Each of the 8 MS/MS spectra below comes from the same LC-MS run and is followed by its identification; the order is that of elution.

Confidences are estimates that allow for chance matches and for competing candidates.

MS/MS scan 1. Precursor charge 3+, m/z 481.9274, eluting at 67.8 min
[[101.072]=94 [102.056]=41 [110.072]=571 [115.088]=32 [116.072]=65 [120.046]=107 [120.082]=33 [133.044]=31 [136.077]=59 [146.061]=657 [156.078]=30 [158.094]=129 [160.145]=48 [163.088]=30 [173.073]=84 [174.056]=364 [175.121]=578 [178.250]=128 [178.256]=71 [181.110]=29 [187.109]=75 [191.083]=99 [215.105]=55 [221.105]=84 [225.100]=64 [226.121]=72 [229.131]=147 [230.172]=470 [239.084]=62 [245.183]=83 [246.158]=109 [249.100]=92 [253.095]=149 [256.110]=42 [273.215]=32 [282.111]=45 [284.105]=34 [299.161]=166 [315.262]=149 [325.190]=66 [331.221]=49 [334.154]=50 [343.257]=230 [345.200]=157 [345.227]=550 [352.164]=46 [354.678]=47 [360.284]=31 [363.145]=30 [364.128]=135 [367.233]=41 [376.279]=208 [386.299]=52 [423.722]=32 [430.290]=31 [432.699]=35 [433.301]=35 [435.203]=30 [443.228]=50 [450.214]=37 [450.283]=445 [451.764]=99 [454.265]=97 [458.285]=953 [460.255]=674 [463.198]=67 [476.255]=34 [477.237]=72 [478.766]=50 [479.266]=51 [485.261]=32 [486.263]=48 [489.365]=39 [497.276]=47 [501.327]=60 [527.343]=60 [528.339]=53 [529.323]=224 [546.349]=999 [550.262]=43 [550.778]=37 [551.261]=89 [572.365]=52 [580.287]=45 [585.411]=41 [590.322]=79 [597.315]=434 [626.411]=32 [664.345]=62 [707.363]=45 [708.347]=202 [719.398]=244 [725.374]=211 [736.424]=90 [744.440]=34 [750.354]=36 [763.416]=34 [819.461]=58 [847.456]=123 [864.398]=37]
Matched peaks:
mz,ion
175.121,y1 +R
246.158,y2 +A
345.227,y3 +V
460.255,y4 +D
597.315,y5 +H
299.161,y5²⁺
725.374,y6 +Q
551.261,y9²⁺ +DAW[Trp->Kynurenin]
343.257,b1 +[TMT6plex]-I
458.285,b2 +D
529.323,b3 +A
719.398,b4 +W[Trp->Kynurenin]
847.456,b5 +Q
158.094,y1-NH3
229.131,y2-NH3
443.228,y4-NH3
580.287,y5-NH3
707.363,y6-H2O
708.347,y6-NH3
354.678,y6-NH3²⁺
315.262,a1
430.290,a2
501.327,a3
819.461,a5
476.255,p-NH3³⁺
187.109,int DV-CO
215.105,int DV
225.100,int HD-CO
253.095,int HD
352.164,int HDV
101.072,imm(Q)
110.072,imm(H)
230.172,cleaved tag
First choice: [TMT6plex]-IDAW[Trp->Kynurenin]QHDVAR
Reliability: strong
Mass error: +9.3 ppm; Protein match: Reductive dehalogenase (Dhaf_0696, B8FVX4); Protein positions: 490-499

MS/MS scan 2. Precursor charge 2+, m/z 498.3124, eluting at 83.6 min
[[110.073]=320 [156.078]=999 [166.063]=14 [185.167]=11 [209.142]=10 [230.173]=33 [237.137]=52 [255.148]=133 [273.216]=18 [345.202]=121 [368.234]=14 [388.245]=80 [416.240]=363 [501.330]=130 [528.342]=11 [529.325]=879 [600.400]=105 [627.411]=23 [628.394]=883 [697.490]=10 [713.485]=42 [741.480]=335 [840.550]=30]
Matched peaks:
mz,ion
156.078,y1 +H
255.148,y2 +V
368.234,y3 +L
345.202,b1 +[TMT6plex]-D
416.240,b2 +A
529.325,b3 +L
628.394,b4 +V
741.480,b5 +L
840.550,b6 +V
237.137,y2-H2O
388.245,a2
501.330,a3
600.400,a4
713.485,a5
110.073,imm(H)
230.173,cleaved tag
First choice: [TMT6plex]-DALVLVH
Reliability: very strong
Mass error: +8.9 ppm; Protein match: Rhodanese domain protein (Dhaf_1513, B8FP40); Protein positions: 252-258

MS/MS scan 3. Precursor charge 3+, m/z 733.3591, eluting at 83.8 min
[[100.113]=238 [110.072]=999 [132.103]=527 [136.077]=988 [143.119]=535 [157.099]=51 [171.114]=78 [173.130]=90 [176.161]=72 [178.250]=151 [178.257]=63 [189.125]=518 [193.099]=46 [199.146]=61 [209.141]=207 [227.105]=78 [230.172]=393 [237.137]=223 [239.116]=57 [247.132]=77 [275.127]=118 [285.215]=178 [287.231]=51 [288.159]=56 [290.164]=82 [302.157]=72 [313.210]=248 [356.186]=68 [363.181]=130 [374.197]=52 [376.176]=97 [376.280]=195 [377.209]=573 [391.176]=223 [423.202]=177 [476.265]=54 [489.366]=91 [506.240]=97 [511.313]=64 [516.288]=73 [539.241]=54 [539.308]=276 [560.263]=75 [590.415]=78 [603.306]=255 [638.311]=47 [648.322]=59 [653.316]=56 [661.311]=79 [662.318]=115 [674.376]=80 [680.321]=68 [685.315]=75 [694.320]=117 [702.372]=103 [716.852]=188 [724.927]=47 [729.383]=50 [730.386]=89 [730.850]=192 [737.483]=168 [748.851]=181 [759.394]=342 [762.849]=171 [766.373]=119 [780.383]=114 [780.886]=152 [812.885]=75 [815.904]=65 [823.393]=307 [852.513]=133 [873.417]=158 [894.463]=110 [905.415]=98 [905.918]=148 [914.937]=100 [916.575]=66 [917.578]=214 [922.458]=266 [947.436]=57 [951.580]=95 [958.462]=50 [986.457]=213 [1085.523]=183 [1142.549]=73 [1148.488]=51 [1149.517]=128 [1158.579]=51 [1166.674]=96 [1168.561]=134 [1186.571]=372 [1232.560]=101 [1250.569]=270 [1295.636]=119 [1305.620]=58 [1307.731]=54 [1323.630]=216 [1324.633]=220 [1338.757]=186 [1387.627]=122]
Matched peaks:
mz,ion
132.103,y1 +L
189.125,y2 +G
674.376,y7
716.852,y13²⁺
377.209,b1 +[TMT6plex]-M[Oxidation]
603.306,b3 +PE
766.373,b4 +Y
823.393,b5 +G
986.457,b6 +Y
1149.517,b7 +Y
1250.569,b8 +T
1387.627,b9 +H
694.320,b9²⁺
762.849,b10²⁺ +H
905.415,b13²⁺ +VAD
171.114,y2-H2O
539.308,b3-CH4SO
702.372,b4-CH4SO
759.394,b5-CH4SO
922.458,b6-CH4SO
1085.523,b7-CH4SO
1186.571,b8-CH4SO
1232.560,b8-H2O
1323.630,b9-CH4SO
685.315,b9-H2O²⁺
958.462,a6
374.197,int HHV
376.176,int THH
423.202,int HVAD
539.241,int YTHH
110.072,imm(H)
136.077,imm(Y)
230.172,cleaved tag
905.918,b13²⁺ M+1
1324.633,b9-CH4SO M+1
First choice: [TMT6plex]-M[Oxidation]PEYGYYTHHVADTVGL
Reliability: very strong
Mass error: +9.2 ppm; Protein match: 3-chloro-4-hydroxyphenylacetate reductive dehalogenase (cprA, P81594); Protein positions: 179-195

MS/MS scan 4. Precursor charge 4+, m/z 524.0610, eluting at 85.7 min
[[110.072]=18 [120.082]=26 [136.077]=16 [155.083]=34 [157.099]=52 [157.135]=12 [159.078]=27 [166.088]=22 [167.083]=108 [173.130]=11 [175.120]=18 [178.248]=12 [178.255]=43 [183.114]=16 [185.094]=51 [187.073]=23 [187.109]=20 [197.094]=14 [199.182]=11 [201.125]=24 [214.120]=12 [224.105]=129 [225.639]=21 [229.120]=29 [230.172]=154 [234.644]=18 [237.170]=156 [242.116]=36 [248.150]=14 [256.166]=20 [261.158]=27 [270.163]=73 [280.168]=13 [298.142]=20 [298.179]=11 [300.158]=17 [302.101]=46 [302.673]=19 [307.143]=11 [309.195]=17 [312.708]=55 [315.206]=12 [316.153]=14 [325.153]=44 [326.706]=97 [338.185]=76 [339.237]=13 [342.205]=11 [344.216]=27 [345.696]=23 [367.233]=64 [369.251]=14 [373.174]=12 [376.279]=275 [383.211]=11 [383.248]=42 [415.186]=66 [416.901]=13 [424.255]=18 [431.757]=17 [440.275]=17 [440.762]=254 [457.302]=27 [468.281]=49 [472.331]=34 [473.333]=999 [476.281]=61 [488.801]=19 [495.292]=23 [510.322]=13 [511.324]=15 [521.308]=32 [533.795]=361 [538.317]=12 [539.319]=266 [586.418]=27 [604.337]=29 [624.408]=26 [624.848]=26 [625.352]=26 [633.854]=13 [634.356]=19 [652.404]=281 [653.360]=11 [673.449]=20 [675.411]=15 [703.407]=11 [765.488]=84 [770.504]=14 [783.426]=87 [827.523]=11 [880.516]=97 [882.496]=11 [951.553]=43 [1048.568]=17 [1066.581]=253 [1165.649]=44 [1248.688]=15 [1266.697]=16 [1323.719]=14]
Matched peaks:
mz,ion
376.279,y1 +K[TMT6plex]
473.333,y2 +P
237.170,y2²⁺
586.418,y3 +I
673.449,y4 +S
770.504,y5 +P
827.523,y6 +G
367.233,b1 +[TMT6plex]-H
468.281,b2 +T
234.644,b2²⁺
539.319,b3 +A
270.163,b3²⁺
652.404,b4 +I
326.706,b4²⁺
765.488,b5 +L
383.248,b5²⁺
880.516,b6 +D
440.762,b6²⁺
951.553,b7 +A
476.281,b7²⁺
1066.581,b8 +D
533.795,b8²⁺
1165.649,b9 +V
1266.697,b10 +T
633.854,b10²⁺
1323.719,b11 +G
225.639,b2-H2O²⁺
521.308,b3-H2O
261.158,b3-H2O²⁺
431.757,b6-H2O²⁺
1048.568,b8-H2O
1248.688,b10-H2O
624.848,b10-H2O²⁺
653.360,b11-H2O²⁺
339.237,a1
511.324,a3
624.408,a4
155.083,int GP
157.099,int PS-CO
159.078,int TG
167.083,int PS-H2O
173.130,int VT-CO
183.114,int VT-H2O
185.094,int PS
187.073,int DA
201.125,int VT
224.105,int GPS-H2O
229.120,int LD
242.116,int GPS
280.168,int PSI-H2O
298.142,int DVT-H2O
298.179,int PSI
300.158,int LDA
302.101,int DAD
316.153,int DVT
342.205,int ILD
373.174,int DVTG
415.186,int LDAD
110.072,imm(H)
230.172,cleaved tag
625.352,b10-H2O²⁺ M+1
634.356,b10²⁺ M+1
First choice: [TMT6plex]-HTAILDADVTGPSIPK[TMT6plex]
Reliability: very strong
Mass error: +10.3 ppm; Protein match: Iron-sulfur cluster carrier protein (Dhaf_1985, B8FRB0); Protein positions: 68-83

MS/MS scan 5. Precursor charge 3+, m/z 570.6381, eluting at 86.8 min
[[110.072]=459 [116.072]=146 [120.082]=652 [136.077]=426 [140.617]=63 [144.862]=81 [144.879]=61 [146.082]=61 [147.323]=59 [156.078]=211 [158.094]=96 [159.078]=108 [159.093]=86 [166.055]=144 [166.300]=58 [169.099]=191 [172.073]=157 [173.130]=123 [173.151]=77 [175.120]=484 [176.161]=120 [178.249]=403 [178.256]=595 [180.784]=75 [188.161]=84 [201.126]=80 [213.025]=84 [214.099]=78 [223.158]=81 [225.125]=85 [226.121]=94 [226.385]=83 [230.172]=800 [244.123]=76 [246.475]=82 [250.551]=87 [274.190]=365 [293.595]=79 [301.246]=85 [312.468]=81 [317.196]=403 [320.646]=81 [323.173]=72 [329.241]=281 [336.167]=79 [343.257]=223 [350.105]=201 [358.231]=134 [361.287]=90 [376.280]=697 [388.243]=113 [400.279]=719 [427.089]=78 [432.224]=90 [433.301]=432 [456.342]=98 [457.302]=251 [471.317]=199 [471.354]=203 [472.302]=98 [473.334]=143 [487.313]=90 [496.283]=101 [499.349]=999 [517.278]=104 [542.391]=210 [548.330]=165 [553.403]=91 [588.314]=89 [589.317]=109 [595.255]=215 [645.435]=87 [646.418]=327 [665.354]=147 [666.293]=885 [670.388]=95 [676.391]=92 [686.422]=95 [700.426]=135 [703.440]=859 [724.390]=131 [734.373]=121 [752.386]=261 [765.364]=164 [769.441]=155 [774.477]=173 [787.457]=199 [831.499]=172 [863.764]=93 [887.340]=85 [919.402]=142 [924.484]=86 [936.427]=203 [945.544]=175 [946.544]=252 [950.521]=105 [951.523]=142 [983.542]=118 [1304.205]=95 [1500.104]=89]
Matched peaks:
mz,ion
175.120,y1 +R
317.196,y3 +AA
432.224,y4 +D
595.255,y5 +M[Dioxidation]
666.293,y6 +A
765.364,y7 +V
936.427,y9 +GN
329.241,b1 +[TMT6plex]-V
400.279,b2 +A
499.349,b3 +V
646.418,b4 +F
703.440,b5 +G
774.477,b6 +A
831.499,b7 +G
945.544,b8 +N
158.094,y1-NH3
919.402,y9-NH3
301.246,a1
471.354,a3
350.105,int AM[Dioxidation]D
120.082,imm(F)
230.172,cleaved tag
First choice: [TMT6plex]-VAVFGAGNVAM[Dioxidation]DAAR
Reliability: strong
Mass error: +9.1 ppm; Protein match: Glutamate synthase (NADPH), homotetrameric (Dhaf_3501, B8FQ58); Protein positions: 282-296

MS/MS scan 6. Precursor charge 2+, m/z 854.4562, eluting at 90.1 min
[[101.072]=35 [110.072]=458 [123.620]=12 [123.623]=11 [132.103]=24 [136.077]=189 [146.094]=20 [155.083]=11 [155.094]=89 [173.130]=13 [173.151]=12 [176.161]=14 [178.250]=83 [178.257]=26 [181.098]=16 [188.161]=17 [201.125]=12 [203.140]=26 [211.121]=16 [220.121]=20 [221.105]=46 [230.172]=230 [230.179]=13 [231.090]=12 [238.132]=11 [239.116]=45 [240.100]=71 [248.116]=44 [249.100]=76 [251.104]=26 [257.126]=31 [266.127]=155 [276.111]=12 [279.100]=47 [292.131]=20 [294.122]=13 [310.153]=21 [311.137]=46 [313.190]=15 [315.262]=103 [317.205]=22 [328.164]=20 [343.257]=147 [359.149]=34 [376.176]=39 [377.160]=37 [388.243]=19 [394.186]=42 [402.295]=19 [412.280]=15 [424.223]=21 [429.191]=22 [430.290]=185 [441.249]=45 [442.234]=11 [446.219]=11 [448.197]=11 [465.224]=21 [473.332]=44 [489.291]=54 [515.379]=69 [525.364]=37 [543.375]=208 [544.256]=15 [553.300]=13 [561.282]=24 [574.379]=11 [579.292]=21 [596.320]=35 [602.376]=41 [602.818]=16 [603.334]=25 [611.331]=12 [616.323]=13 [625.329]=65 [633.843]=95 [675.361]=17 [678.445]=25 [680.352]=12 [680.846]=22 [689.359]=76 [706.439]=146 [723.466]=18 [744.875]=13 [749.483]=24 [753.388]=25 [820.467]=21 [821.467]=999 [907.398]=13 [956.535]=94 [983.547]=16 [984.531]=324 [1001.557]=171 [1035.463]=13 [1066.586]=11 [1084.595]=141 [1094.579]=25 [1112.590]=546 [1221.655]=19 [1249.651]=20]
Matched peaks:
mz,ion
132.103,y1 +L
203.140,y2 +A
596.320,y5 +HQQ
343.257,b1 +[TMT6plex]-I
430.290,b2 +S
543.375,b3 +I
706.439,b4 +Y
821.467,b5 +D
984.531,b6 +Y
1112.590,b7 +Q
1249.651,b8 +H
625.329,b8²⁺
689.359,b9²⁺ +Q
753.388,b10²⁺ +Q
313.190,y3-H2O
441.249,y4-H2O
442.234,y4-NH3
579.292,y5-NH3
412.280,b2-H2O
525.364,b3-H2O
1094.579,b7-H2O
616.323,b8-H2O²⁺
680.352,b9-H2O²⁺
680.846,b9-NH3²⁺
744.875,b10-NH3²⁺
315.262,a1
402.295,a2
515.379,a3
678.445,a4
956.535,a6
1084.595,a7
1221.655,a8
173.130,int SI-CO
201.125,int SI
238.132,int QH-CO
251.104,int YD-CO
257.126,int QQ
266.127,int QH
279.100,int YD
292.131,int YQ
328.164,int QQA
394.186,int QHQ
429.191,int YQH
465.224,int HQQA
101.072,imm(Q)
110.072,imm(H)
136.077,imm(Y)
230.172,cleaved tag
First choice: [TMT6plex]-ISIYDYQHQQAL
Reliability: very strong
Mass error: +8.6 ppm; Protein match: Outer membrane efflux protein (Dhaf_4479, B8FWI2); Protein positions: 90-101

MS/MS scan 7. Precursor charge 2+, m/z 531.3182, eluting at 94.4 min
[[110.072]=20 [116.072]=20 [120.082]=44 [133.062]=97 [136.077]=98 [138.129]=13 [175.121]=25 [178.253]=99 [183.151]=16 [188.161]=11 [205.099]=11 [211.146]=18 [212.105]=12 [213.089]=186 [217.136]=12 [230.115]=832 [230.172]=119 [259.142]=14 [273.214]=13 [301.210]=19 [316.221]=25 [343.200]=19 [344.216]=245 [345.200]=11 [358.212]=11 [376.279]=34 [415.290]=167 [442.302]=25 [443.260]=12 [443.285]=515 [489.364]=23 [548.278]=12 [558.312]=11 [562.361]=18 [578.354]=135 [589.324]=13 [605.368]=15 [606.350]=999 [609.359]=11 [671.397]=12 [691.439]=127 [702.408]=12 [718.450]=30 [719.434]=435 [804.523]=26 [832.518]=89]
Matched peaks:
mz,ion
133.062,y1 +N
230.115,y2 +P
343.200,y3 +L
344.216,b1 +[TMT6plex]-N
443.285,b2 +V
606.350,b3 +Y
719.434,b4 +I
832.518,b5 +L
212.105,y2-H2O
213.089,y2-NH3
589.324,b3-NH3
702.408,b4-NH3
316.221,a1
415.290,a2
578.354,a3
691.439,a4
804.523,a5
183.151,int LP-CO
211.146,int LP
136.077,imm(Y)
230.172,cleaved tag
First choice: [TMT6plex]-NVYILPN
Reliability: very strong
Mass error: +9.3 ppm; Protein match: Dak phosphatase (Dhaf_3837, B8FS65); Protein positions: 392-398

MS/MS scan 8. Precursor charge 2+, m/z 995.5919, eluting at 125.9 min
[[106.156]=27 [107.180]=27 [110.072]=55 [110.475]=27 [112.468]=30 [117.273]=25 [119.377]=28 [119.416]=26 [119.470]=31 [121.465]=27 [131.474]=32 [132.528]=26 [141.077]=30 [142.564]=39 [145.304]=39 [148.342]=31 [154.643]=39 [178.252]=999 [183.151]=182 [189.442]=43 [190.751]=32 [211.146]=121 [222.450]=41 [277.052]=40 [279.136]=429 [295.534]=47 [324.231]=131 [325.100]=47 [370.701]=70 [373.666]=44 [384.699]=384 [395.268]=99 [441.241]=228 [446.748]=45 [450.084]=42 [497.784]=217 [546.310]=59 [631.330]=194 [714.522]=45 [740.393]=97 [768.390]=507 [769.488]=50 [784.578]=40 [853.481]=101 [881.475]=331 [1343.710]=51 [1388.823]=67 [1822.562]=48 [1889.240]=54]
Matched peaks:
mz,ion
279.136,y2 +PY
631.330,b4
768.390,b5 +H
881.475,b6 +I
546.310,b8²⁺ +IP
1388.823,b11 +ILA
740.393,a5
853.481,a6
324.231,int IIP
395.268,int PILA
110.072,imm(H)
First choice: [TMT6plex]-AESNHIIPILALPLPY
Reliability: strong
Mass error: +9.6 ppm; Protein match: Lipolytic protein G-D-S-L family (Dhaf_4411, B8FVL4); Protein positions: 145-160

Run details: Organism(s): Desulfitobacterium hafniense DCB-2. Cell pellets sonicated, SDS-solubilised, FASP digestion with Lys-C/trypsin, TMT10plex labelling, pooled, OFF-Gel fractionation into 12 fractions; nano RP C18 LC on Orbitrap Fusion Lumos, top-speed DDA with HCD. Experimental condition: strain: DCB-2; material: cells; extract: OFF-Gel peptide fraction; fraction: 04. Protease used: trypsin. Mass spectrometer Orbitrap Fusion Lumos, fragmentation HCD.